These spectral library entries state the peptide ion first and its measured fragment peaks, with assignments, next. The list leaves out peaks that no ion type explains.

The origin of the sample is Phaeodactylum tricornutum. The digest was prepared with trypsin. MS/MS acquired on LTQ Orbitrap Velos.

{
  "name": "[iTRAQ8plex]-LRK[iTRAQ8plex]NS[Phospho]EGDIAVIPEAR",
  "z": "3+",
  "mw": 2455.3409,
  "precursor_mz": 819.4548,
  "ms2": [[175.119, 10, "y1"], [246.155, 23, "y2"], [305.210, 5, "intact tag"], [418.290, 3, "b1"], [455.220, 5, "y4-NH3"], [472.251, 7, "y4"], [585.326, 2, "y5"], [595.379, 5, "b5-H3PO4 2+"], [659.899, 5, "b6-H3PO4 2+"], [684.397, 2, "y6"], [745.925, 10, "b8-H3PO4 2+"], [755.433, 6, "y7"], [786.791, 100, "p-H3PO4 3+"], [794.911, 3, "b8 2+"], [802.454, 4, "b9-H3PO4 2+"], [837.986, 7, "b10-H3PO4 2+"], [868.517, 10, "y8"], [887.513, 8, "b11-H3PO4 2+"], [944.056, 5, "b12-H3PO4 2+"], [1040.556, 5, "y10"], [1057.104, 4, "b14-H3PO4 2+"], [1169.630, 2, "y11"], [1238.657, 2, "y12-H3PO4"]]
}
ID confidence: near certain